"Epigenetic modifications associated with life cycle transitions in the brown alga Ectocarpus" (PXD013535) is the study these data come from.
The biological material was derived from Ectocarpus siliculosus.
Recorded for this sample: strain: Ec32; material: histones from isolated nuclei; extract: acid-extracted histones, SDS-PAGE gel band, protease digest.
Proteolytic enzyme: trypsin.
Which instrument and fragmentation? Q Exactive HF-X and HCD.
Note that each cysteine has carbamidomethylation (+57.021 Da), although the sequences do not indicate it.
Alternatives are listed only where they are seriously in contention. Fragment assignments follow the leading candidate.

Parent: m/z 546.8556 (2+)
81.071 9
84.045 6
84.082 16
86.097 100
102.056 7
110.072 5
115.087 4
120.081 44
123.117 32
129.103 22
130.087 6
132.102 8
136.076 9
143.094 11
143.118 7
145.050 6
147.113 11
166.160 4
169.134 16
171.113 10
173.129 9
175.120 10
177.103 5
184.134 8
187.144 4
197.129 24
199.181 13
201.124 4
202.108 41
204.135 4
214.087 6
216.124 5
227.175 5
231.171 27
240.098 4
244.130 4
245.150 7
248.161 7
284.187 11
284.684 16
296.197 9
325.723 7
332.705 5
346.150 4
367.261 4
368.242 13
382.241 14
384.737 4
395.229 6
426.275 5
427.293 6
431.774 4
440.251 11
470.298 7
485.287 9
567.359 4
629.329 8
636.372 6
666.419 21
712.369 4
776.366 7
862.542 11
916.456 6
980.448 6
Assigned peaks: 132.10 [y1 +L] | 231.17 [y2 +V] | 427.29 [y4 +PV] | 227.18 [b2 +LL] | 470.30 [b4 +KD] | 666.42 [b6 +PV] | 382.24 [b7²⁺ +P] | 862.54 [b8 +V] | 431.77 [b8²⁺] | 199.18 [a2] | 296.20 [int. VPV] | 440.25 [int. KDPV] | 84.08 [imm(K-NH3)] | 86.10 [imm(L/I)]
Peptide call: LLKDPVPVVL, 99%
Modified residues: none; Theoretical neutral mass: 1091.6954 Da; Precursor error: +1.1 ppm; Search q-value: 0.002; Protein match: Enoyl-Coenzyme A hydratase/3-hydroxyacyl Coenzyme A dehydrogenase (Esi_0063_0042, D7G579); Residues: 210-219; Taxon: Ectocarpus siliculosus; Peptide ends: one end was not made by the enzyme